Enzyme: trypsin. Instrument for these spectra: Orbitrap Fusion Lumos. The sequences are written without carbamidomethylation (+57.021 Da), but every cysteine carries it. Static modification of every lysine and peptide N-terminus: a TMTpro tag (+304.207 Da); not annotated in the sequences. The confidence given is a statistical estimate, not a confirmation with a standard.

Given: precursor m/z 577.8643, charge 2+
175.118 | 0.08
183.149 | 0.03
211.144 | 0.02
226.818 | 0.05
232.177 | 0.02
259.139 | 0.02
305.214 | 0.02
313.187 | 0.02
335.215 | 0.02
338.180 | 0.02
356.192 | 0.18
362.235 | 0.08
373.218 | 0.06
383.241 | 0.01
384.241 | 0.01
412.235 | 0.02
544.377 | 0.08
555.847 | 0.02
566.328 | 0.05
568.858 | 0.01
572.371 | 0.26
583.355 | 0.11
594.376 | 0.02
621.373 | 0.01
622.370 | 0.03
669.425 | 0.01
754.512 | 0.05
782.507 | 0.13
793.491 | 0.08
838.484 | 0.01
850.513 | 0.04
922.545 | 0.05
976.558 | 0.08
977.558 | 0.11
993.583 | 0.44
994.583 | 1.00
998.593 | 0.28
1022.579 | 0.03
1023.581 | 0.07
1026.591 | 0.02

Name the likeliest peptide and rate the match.
GPIPLPTR
Assignment confidence: near certain, 99%
Runners-up: none found

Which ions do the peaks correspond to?
175.118 → y1
259.139 → y2-NH3
305.214 → cleaved tag
356.192 → y3-NH3
362.235 → b1
373.218 → y3
544.377 → a3
566.328 → y5-NH3
568.858 → parent-H2O++
572.371 → b3
583.355 → y5
669.425 → b4
754.512 → a5
782.507 → b5
793.491 → y7

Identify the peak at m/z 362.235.
The signal at m/z 362.235 is annotated b1: the first residue (G), charge 1+.